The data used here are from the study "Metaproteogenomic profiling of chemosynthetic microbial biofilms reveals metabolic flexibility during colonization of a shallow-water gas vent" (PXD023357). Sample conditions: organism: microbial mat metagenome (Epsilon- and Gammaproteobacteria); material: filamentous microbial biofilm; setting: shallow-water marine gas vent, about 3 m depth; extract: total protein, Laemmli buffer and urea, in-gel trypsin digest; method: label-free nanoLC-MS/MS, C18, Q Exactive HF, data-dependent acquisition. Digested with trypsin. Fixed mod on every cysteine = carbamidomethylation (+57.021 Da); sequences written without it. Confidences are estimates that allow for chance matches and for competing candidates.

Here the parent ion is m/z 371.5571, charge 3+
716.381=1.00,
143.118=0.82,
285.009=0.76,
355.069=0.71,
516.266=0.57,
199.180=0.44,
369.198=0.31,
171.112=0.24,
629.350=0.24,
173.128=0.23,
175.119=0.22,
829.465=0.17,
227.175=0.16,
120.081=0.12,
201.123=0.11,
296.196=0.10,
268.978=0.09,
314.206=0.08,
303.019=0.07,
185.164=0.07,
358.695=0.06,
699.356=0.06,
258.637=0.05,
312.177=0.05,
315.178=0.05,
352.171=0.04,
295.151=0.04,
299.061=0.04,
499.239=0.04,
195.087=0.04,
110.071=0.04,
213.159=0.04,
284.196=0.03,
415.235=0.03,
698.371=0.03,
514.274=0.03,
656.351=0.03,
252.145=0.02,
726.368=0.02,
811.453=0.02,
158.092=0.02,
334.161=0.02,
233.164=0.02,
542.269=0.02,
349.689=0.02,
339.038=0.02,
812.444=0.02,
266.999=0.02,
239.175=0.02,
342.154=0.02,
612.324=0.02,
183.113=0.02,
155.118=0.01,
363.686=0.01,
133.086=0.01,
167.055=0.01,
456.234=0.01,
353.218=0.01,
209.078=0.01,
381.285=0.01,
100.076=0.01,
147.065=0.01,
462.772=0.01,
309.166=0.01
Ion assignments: 175.119 y1 +R, 312.177 y2 +H, 369.198 y3 +G, 516.266 y4 +F, 258.637 y4(2+), 629.350 y5 +L, 315.178 y5(2+), 716.381 y6 +S, 358.695 y6(2+), 829.465 y7 +L, 415.235 y7(2+), 171.112 b2 +AV, 284.196 b3 +I, 158.092 y1-NH3, 295.151 y2-NH3, 352.171 y3-NH3, 499.239 y4-NH3, 612.324 y5-NH3, 698.371 y6-H2O, 699.356 y6-NH3, 349.689 y6-H2O(2+), 811.453 y7-H2O, 812.444 y7-NH3, 462.772 y8-H2O(2+), 143.118 a2, 173.128 int(LS-CO), 183.113 int(LS-H2O), 185.164 int(VI-CO), 195.087 int(GH), 199.180 int(IL-CO), 201.123 int(LS), 213.159 int(VI), 227.175 int(IL), 296.196 int(ILS-H2O), 314.206 int(ILS), 342.154 int(FGH), 110.071 imm H, 120.081 imm F
Potential peptides:
#1 AVILSLFGHR, confident
Molecular formula: C52H85N15O12 | Theoretical neutral mass: 1111.6502 Da | Backbone bonds with an ion: 8 of 9 | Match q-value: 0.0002